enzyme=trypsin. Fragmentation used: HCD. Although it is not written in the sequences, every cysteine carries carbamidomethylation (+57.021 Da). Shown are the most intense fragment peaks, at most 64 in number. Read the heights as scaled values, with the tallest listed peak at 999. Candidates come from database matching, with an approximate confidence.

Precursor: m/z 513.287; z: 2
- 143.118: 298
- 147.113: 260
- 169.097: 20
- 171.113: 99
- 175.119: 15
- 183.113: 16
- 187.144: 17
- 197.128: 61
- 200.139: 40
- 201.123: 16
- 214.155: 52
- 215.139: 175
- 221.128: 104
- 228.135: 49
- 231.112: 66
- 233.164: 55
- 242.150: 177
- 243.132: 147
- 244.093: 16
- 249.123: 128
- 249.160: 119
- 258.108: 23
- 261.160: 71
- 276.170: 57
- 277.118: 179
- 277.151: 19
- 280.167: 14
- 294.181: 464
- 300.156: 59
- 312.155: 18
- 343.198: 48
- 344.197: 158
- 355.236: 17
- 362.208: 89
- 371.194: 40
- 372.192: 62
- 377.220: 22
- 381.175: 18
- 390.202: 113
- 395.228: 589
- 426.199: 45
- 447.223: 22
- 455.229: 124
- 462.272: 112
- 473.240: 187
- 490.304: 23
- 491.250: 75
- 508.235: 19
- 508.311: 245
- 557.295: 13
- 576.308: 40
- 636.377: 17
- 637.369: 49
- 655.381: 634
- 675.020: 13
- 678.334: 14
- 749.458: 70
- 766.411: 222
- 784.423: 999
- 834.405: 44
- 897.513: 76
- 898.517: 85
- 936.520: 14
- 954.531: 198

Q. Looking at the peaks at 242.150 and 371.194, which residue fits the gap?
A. They sit 129.044 apart, and that matches glutamate (E) (residue mass 129.043).

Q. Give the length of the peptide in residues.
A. Residue count: 9.

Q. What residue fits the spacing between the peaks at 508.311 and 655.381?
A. Gap 147.070: phenylalanine (F), residue mass 147.068.

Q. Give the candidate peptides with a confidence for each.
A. AGIEFLTFK
Reliability: 0.99

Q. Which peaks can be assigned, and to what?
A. int. GI-CO = 143.118, y1 = 147.113, int. GI = 171.113, int. LT-CO = 187.144, int. LT-H2O = 197.128, a3 = 214.155, int. LT = 215.139, int. TF-CO = 221.128, int. TF-H2O = 231.112, int. FL-CO = 233.164, b3 = 242.150, int. IE = 243.132, int. TF = 249.123, int. FL = 261.160, y2-H2O = 276.170, int. EF = 277.118, y2-NH3 = 277.151, y2 = 294.181, int. GIE = 300.156, a4 = 343.198, int. FLT-H2O = 344.197, int. FLT = 362.208, b4 = 371.194, int. IEF-H2O = 372.192, y3-H2O = 377.220, int. IEF = 390.202, y3 = 395.228, int. GIEF = 447.223, y4-H2O = 490.304, int. EFLT = 491.250, y4 = 508.311, y5-H2O = 637.369, y5 = 655.381, y6-H2O = 766.411, y6 = 784.423, y7 = 897.513, y7 13C = 898.517, y8-H2O = 936.520, y8 = 954.531

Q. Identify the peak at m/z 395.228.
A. The peak at m/z 395.228 is assigned to y3, which represents the last 3 residues (TFK), charge 1+.